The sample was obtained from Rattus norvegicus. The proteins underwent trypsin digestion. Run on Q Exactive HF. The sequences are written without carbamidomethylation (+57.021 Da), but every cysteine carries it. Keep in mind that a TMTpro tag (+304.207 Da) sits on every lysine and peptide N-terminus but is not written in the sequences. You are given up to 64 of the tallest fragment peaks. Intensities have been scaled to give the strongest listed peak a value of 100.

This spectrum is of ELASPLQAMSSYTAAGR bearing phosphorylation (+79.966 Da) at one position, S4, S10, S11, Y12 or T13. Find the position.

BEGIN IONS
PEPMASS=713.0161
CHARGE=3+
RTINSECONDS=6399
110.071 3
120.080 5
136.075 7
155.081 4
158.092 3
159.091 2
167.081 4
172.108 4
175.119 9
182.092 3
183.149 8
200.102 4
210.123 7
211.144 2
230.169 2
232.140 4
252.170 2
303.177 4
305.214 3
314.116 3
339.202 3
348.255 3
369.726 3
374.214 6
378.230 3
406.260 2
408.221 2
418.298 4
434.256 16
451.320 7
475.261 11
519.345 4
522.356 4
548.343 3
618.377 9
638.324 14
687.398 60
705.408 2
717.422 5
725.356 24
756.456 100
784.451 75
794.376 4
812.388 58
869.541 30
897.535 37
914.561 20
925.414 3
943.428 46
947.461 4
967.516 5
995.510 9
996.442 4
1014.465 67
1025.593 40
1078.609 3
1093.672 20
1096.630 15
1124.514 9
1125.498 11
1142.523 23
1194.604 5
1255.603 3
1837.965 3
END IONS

Looking at y8 at 812.388, y9 at 943.428 and y10 at 1014.465, the match is with S4, not with S10. The evidence from y8 at 812.388, y9 at 943.428 and y10 at 1014.465 fits S4 and not S11. The fragment evidence, y8 at 812.388, y9 at 943.428 and y10 at 1014.465, agrees with S4 but not with Y12. The modification is located at S4, i.e. ELAS[Phospho]PLQAMSSYTAAGR.

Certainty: 99%
Ion assignments:
  175.119 y1
  232.140 y2
  303.177 y3
  374.214 y4
  475.261 y5
  638.324 y6
  725.356 y7
  812.388 y8
  943.428 y9
  1014.465 y10
  1142.523 y11
  1255.603 y12
  434.256 b1
  618.377 b3
  995.510 b6
  1194.604 b8
  158.092 y1-NH3
  794.376 y8-H2O
  925.414 y9-H2O
  1124.514 y11-H2O
  1125.498 y11-NH3
  687.398 b4-H3PO4
  784.451 b5-H3PO4
  897.535 b6-H3PO4
  1025.593 b7-H3PO4
  1096.630 b8-H3PO4
  406.260 a1
  519.345 a2
  967.516 a6
  172.108 internal QA-CO
  183.149 internal PL-CO
  200.102 internal QA
  211.144 internal PL
  339.202 internal PLQ
  136.075 imm(Y)
  305.214 cleaved tag